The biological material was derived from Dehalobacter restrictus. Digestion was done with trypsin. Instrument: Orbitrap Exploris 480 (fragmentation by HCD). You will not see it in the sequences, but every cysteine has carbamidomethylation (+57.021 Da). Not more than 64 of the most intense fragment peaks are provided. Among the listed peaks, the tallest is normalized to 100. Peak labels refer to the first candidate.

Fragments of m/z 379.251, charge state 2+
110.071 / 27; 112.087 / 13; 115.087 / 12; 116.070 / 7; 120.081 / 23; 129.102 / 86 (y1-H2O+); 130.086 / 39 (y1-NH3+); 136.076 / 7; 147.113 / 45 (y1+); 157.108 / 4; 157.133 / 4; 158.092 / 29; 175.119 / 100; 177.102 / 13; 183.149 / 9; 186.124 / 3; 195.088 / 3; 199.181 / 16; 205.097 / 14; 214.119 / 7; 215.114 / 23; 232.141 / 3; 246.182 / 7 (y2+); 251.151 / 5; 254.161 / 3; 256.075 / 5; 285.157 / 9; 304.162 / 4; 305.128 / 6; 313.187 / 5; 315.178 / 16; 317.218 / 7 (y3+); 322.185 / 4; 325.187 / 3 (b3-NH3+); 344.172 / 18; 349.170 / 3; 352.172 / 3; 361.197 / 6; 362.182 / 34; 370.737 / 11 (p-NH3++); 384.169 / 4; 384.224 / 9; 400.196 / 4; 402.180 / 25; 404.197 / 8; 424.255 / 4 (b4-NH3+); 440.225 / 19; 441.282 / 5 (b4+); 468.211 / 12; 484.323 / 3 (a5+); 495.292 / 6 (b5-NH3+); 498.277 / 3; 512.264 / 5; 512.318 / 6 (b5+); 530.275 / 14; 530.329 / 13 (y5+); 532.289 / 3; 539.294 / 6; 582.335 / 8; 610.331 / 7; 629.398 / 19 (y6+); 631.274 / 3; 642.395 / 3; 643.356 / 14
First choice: KVNVAVK
Est. probability: 0.99
Lower-ranked matches: -
Chemical formula: C34H64N10O9
Share of listed intensity explained: 30%
Backbone bonds with an ion: 5 of 6
Protein match: Cobaltochelatase subunit CobN (cobN, A0A857DGR8)
Residues: 1084-1090
Taxon: Dehalobacter restrictus
Observed mass: 756.487 Da